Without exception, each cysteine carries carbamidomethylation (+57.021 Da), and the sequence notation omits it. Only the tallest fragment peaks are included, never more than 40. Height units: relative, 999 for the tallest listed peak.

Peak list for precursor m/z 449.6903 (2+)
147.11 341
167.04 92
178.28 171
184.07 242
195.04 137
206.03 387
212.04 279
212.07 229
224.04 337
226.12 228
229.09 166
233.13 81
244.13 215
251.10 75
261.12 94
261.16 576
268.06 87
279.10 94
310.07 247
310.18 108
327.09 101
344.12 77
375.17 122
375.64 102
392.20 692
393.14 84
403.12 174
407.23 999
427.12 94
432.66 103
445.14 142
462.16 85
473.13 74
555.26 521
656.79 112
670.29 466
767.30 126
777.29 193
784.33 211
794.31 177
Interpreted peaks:
| m/z | ion |
|---|---|
| 147.11 | y1 |
| 212.07 | b2-NH3 |
| 229.09 | b2 |
| 244.13 | y2-NH3 |
| 251.10 | internal DY-CO |
| 261.16 | y2 |
| 279.10 | internal DY |
| 327.09 | b3-NH3 |
| 344.12 | b3 |
| 375.17 | y3-NH3 |
| 392.20 | y3 |
| 393.14 | internal NDY |
| 555.26 | y4 |
| 670.29 | y5 |
| 767.30 | y6-NH3 |
| 784.33 | y6 |
ID: NNDYMNK - confident
PTMs: none; Formula: C36H55N11O14S; Error: +1.1 ppm; Intensity explained: 46%; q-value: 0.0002; Order not shown by the fragments: none

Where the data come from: The study's record names Homo sapiens and Mus musculus. Sample details: genotype: JMJD5 catalytically dead mutant. The protein sample was treated with trypsin for digestion. Instrument: Orbitrap Fusion Lumos (fragmentation by HCD).